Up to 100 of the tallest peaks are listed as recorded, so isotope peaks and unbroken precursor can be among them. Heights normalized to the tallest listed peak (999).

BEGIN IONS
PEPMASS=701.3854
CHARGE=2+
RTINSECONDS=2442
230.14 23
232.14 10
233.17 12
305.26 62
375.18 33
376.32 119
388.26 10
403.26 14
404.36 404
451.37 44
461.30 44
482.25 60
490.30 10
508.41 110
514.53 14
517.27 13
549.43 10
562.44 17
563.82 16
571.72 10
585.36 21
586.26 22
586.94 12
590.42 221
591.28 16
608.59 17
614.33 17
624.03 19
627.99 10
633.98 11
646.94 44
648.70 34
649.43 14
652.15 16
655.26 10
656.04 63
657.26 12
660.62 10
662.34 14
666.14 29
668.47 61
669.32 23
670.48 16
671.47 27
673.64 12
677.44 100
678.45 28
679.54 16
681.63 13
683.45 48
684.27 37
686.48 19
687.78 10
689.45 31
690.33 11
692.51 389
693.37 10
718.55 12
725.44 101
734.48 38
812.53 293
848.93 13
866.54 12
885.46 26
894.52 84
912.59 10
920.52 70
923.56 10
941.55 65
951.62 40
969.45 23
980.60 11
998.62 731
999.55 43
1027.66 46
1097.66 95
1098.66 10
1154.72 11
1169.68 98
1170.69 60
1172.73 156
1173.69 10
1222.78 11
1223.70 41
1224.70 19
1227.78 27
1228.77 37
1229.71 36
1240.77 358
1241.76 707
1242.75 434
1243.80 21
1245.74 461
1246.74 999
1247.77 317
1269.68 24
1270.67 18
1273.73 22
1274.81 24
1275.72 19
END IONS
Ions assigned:
m/z 451.37: y(1)
m/z 508.41: y(2)
m/z 668.47: y(3)
m/z 725.44: y(4)
m/z 812.53: y(5)
m/z 941.55: y(6)
m/z 998.62: y(7)
m/z 404.36: b(1)
m/z 461.30: b(2)
m/z 590.42: b(3)
m/z 677.44: b(4)
m/z 734.48: b(5)
m/z 894.52: b(6)
m/z 951.62: b(7)
m/z 376.32: a(1)
m/z 692.51: p-H2O^2
m/z 591.28: b(3) M+1
m/z 669.32: y(3) M+1
m/z 678.45: b(4) M+1
m/z 999.55: y(7) M+1
Proposed sequence: [+304.2071]-VGESGC[+57.0215]GK[+304.2071]
Match confidence: 99%
Modifications: a TMTpro tag on the N-terminus, carbamidomethylation on C6 and a TMTpro tag on K8
Theoretical neutral mass: 1400.7579 Da
Explained intensity: 36%
Bond coverage: 7 of 7
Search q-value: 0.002
Observed mass: 1400.756 Da
Specificity: one end was not made by the enzyme
Residues whose order the peaks leave open: none

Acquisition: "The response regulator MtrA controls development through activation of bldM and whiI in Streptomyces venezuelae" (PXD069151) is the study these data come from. Sample origin: Streptomyces venezuelae. Conditions of this sample: strain: NRRL B-65442; material: mycelium from agar colonies; time: 5 days; mixed channels: wild type and mtrA deletion, each on MYM agar and R2YE agar; genome: NZ_CP018074.1. For digestion, trypsin was used. The peptide ions were fragmented by CID; the mass spectrometer was Orbitrap Eclipse. Low-resolution MS/MS; allow 0.5 m/z on fragment masses.